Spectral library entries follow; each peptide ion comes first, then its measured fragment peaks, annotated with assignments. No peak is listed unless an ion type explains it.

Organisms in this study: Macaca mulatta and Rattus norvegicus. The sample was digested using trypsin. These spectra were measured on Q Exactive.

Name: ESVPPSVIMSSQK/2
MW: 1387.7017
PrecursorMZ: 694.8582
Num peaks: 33
101.071 43 Imm-Q
102.055 35 a1
129.102 158 y1-H2O
130.086 77 y1-NH3
147.112 165 y1
157.097 12 PS-CO internal
167.081 16 PS-H2O internal
169.133 87 VP-CO internal
185.092 55 PS internal
189.087 37 a2
195.112 18 PP internal
197.129 29 VP internal
199.071 241 b2-H2O
217.081 95 b2
258.144 53 y2-NH3
266.149 14 SVP-H2O internal
275.170 14 y2
282.144 54 PPS internal
284.158 17 SVP internal
298.139 104 b3-H2O
381.211 34 SVPP internal
449.234 52 y4
488.759 171 y9^2
494.295 43 PPSVI internal
528.280 43 y10-H2O^2
528.772 59 y10-NH3^2
537.286 999 y10^2
580.273 98 y5
792.427 52 y7
879.458 120 y8
976.509 329 y9
1055.555 18 y10-H2O
1073.563 458 y10
Confidence: 99%

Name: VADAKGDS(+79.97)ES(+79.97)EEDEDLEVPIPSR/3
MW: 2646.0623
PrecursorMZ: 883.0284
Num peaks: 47
183.149 50 PI-CO internal
201.123 40 DL-CO internal
211.144 21 PI internal
217.081 14 ED-CO internal
227.066 10 ED-H2O internal
229.118 28 DL internal
243.133 40 LE internal
245.077 38 ED internal
262.150 15 y2
285.173 40 y5^2
286.139 52 b3
329.183 13 a4
341.192 10 y3-H2O
342.092 14 DED-H2O internal
342.174 80 y3-NH3
357.175 37 b4
358.158 28 EDL internal
359.203 309 y3
360.103 48 DED internal
472.286 34 y4
473.187 12 DEDL internal
485.272 27 b5
489.145 14 EDED internal
542.292 10 b6
551.328 13 y5-H2O
552.316 17 y5-NH3
569.339 999 y5
640.739 12 b12-H3PO4^2
657.315 35 b7
668.407 265 y6
698.245 26 b13-H3PO4^2
726.340 15 b8-H3PO4
747.234 12 b13^2
779.442 27 y7-H2O
797.449 235 y7
820.283 57 b15-H3PO4^2
855.384 32 b9-H3PO4
876.831 10 b16-H3PO4^2
910.533 73 y8
1025.562 74 y9
1151.431 24 b11-H3PO4
1269.639 27 y11
1280.469 27 b12-H3PO4
1378.446 13 b12
1395.491 17 b13-H3PO4
1639.562 21 b15-H3PO4
1737.535 11 b15
Confidence: 99%

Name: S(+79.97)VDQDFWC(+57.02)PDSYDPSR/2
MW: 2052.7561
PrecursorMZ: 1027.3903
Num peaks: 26
159.090 43 Imm-W
167.080 31 PS-H2O internal
169.096 93 b2-H3PO4
175.118 143 y1
185.090 46 PS internal
213.086 74 PD internal
216.096 43 DQ-CO internal
244.091 144 DQ internal
245.127 244 y2-NH3
284.122 248 b3-H3PO4
359.118 141 DQD internal
359.201 999 y3
412.181 95 b4-H3PO4
474.229 120 y4
506.182 34 DQDF internal
527.204 348 b5-H3PO4
674.271 223 b6-H3PO4
724.318 229 y6
821.344 40 y7-H2O
860.353 131 b7-H3PO4
936.397 926 y8
1096.426 642 y9
1282.491 419 y10
1429.588 165 y11
1544.601 137 y12
1545.602 161 y12+i
Confidence: 99%